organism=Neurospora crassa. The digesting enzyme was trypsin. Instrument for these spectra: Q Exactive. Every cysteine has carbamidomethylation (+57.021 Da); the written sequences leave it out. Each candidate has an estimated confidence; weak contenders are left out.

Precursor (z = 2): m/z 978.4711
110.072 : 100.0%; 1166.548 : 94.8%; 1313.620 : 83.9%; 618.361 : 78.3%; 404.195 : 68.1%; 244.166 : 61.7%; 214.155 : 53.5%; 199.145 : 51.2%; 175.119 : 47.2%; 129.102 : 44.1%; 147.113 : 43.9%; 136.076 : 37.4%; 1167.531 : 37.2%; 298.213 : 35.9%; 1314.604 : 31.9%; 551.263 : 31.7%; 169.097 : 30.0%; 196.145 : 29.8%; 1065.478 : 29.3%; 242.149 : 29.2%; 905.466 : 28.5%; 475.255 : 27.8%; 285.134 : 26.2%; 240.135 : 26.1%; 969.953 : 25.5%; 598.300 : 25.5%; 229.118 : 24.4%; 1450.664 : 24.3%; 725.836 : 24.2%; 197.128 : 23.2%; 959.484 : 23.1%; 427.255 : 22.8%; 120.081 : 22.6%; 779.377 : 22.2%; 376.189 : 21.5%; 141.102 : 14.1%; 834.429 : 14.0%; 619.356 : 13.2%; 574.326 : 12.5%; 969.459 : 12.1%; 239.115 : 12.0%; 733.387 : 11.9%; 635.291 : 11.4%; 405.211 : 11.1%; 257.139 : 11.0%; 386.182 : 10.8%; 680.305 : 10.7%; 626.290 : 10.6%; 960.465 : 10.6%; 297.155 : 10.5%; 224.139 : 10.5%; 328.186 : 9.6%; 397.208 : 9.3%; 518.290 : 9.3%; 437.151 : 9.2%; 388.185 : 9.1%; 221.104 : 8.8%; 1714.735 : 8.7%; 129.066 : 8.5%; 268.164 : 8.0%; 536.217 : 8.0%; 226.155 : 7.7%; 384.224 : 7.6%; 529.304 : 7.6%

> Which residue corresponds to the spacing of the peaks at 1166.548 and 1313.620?
The spacing comes out at 147.072. That corresponds to phenylalanine (F), residue mass 147.068.

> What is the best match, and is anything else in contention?
QIYTHFTCATDTTQIR (confidence 99%)

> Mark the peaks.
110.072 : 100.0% immonium H; 1166.548 : 94.8% y10; 1313.620 : 83.9% y11; 618.361 : 78.3% y5; 404.195 : 68.1% ?; 244.166 : 61.7% ?; 214.155 : 53.5% a2; 199.145 : 51.2% ?; 175.119 : 47.2% y1; 129.102 : 44.1% ?; 147.113 : 43.9% ?; 136.076 : 37.4% immonium Y; 1167.531 : 37.2% ?; 298.213 : 35.9% ?; 1314.604 : 31.9% ?; 551.263 : 31.7% ?; 169.097 : 30.0% ?; 196.145 : 29.8% ?; 1065.478 : 29.3% y9; 242.149 : 29.2% b2; 905.466 : 28.5% y8; 475.255 : 27.8% ?; 285.134 : 26.2% int. HF; 240.135 : 26.1% ?; 969.953 : 25.5% parent-17^2; 598.300 : 25.5% ?; 229.118 : 24.4% ?; 1450.664 : 24.3% y12; 725.836 : 24.2% y12^2; 197.128 : 23.2% ?; 959.484 : 23.1% ?; 427.255 : 22.8% ?; 120.081 : 22.6% immonium F; 779.377 : 22.2% ?; 376.189 : 21.5% ?; 141.102 : 14.1% ?; 834.429 : 14.0% y7; 619.356 : 13.2% ?; 574.326 : 12.5% ?; 969.459 : 12.1% parent-18^2; 239.115 : 12.0% int. TH; 733.387 : 11.9% y6; 635.291 : 11.4% ?; 405.211 : 11.1% b3; 257.139 : 11.0% int. HF-28; 386.182 : 10.8% int. THF; 680.305 : 10.7% ?; 626.290 : 10.6% b5-17; 960.465 : 10.6% ?; 297.155 : 10.5% ?; 224.139 : 10.5% b2-18; 328.186 : 9.6% ?; 397.208 : 9.3% ?; 518.290 : 9.3% ?; 437.151 : 9.2% ?; 388.185 : 9.1% b3-17; 221.104 : 8.8% int. TH-18; 1714.735 : 8.7% ?; 129.066 : 8.5% ?; 268.164 : 8.0% ?; 536.217 : 8.0% ?; 226.155 : 7.7% ?; 384.224 : 7.6% ?; 529.304 : 7.6% ?

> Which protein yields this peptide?
Guanine nucleotide-binding protein alpha-1 subunit (gna-1, Q05425), residues 317 to 332.

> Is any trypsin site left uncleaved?
None were missed.

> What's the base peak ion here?
For m/z 110.072, the assignment is immonium H: the immonium ion of histidine.